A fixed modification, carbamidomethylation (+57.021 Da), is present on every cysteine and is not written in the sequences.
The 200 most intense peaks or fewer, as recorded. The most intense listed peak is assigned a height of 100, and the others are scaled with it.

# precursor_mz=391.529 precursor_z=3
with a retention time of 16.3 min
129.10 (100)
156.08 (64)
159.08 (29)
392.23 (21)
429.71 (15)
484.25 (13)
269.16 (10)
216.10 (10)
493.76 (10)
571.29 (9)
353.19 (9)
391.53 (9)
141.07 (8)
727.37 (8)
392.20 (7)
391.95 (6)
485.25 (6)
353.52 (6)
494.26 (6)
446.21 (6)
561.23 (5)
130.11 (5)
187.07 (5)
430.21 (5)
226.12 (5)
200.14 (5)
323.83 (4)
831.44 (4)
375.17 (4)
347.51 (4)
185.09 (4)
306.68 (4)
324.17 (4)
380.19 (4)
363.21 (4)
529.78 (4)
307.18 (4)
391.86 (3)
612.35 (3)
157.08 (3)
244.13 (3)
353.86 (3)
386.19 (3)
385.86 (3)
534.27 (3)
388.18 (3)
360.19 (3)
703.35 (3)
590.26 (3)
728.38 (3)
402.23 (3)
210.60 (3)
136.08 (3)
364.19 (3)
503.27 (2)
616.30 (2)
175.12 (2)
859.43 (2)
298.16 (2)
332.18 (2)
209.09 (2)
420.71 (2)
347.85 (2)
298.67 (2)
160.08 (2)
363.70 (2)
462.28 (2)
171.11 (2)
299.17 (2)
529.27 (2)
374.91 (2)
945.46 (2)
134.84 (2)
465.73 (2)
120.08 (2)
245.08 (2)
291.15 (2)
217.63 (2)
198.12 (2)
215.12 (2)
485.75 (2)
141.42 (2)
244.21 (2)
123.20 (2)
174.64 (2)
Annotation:
- y1, 156.08
- y2, 269.16
- y4, 484.25
- y5, 612.35
- y5++, 306.68
- y6, 727.37
- y6++, 364.19
- y7++, 429.71
- y8++, 493.76
- y9++, 529.27
- y9+++, 353.19
- b2, 187.07
- b4, 446.21
- b5, 561.23
- y3-NH3, 380.19
- y5-NH3++, 298.16
- y7-H2O++, 420.71
- a2, 159.08
- precursor-NH3+++, 385.86
- precursor+++, 391.53
- int(AK), 200.14
- int(SQ), 216.10
- int(DK), 244.13
- int(KMD), 375.17
- int(KMDK), 503.27
- y1 iso1, 157.08
- a2 iso1, 160.08
- y9+++ iso1, 353.52
- y9+++ iso2, 353.86
- precursor-NH3+++ iso1, 386.19
- precursor+++ iso1, 391.86
- y7++ iso1, 430.21
- y4 iso1, 485.25
- y8++ iso1, 494.26
- y6 iso1, 728.38
Sequence: DAKMDKSQIH
Match probability: 99%
Calculated mass: 1171.5656 Da
Matched intensity: 50%
Backbone bonds with an ion: 8 of 9
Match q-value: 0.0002
Residues the ladder does not order: S7-Q8

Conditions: The specimen is from Trichoplusia ni. Conditions of this sample: strain: High Five cells; material: purified recombinant human UBR4/KCMF1/CALM1 complex with copurified insect proteins; extract: HisTrap affinity and size-exclusion purification. enzyme=Asp-N. Precursors were fragmented using HCD; instrument: Orbitrap Exploris 480.